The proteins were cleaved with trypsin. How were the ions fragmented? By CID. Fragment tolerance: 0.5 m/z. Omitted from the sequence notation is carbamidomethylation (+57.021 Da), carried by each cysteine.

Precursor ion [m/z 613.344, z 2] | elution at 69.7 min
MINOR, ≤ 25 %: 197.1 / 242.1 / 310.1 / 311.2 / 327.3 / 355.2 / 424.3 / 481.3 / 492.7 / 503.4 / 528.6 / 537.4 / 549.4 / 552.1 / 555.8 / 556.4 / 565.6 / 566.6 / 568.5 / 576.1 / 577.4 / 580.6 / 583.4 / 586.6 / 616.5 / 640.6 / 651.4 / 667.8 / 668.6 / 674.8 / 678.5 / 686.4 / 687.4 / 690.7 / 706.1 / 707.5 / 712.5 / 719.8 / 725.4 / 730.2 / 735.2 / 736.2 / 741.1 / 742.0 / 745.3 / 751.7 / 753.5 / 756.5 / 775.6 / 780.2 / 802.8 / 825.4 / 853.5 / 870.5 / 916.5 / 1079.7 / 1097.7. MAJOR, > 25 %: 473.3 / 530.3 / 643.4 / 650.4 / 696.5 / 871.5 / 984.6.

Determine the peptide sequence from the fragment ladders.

The uncharged mass of the precursor at m/z 613.344 (2+) is 1224.673 Da.

Stepping through the y ions from the C-terminus, beginning from water plus a proton (19.018):
y2 310.1: +291.1 = a gap that fits C(+57.02) + M, or K/Q + Y (order open)
y3 473.3: +163.2 = Y
y4 530.3: +57.0 = G
y5 643.4: +113.1 = L/I
y6 756.5: +113.1 = L/I
y7 871.5: +115.0 = tentatively D
y8 984.6: +113.1 = L/I
y9 1097.7: +113.1 = L/I
The gap from the last y ion to the whole peptide (MH+) is 128.0, which corresponds to a gap that fits K/Q, or A + G (order open)

From the N-terminus, the b series, with one proton (1.007) as its origin:
b(n) 242.1: +241.1 = a gap that fits K/Q + L/I (order open)
b(n) 355.2: +113.1 = L/I
b(n) 583.4: +228.2 = a gap that fits D + L/I, or E + V, or M + P, or N + N (order open)
b(n) 696.5: +113.1 = L/I
b(n) 753.5: +57.0 = G
b(n) 916.5: +163.0 = Y
Mass difference, last b ion to MH+ minus H2O: 291.2 = a gap that fits C(+57.02) + M, or K/Q + Y (order open)

From these steps alone: (128.0 Da)LL(115.0 Da)LLGY(291.1 Da). Leu and Ile weigh the same, so both are written L.

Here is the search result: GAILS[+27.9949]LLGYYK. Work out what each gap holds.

GA accounts for the 128.0 gap (calc. 128.059).
S[+27.9949] accounts for the 115.0 gap (calc. 115.027).
YK accounts for the 291.1 gap (calc. 291.158).
Total: 1224.675 Da calculated, 1224.673 Da from the precursor.

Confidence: fairly high
Interpreted peaks:
ion	m/z
y2	310.1
y3	473.3
y4	530.3
y5	643.4
y6	756.5
y7	871.5
y8	984.6
y9	1097.7
y9^2+	549.4
b3	242.1
b4	355.2
b6	583.4
b7	696.5
b8	753.5
b9	916.5
y7-H2O	853.5
b7-H2O	678.5
a4	327.3
a7	668.6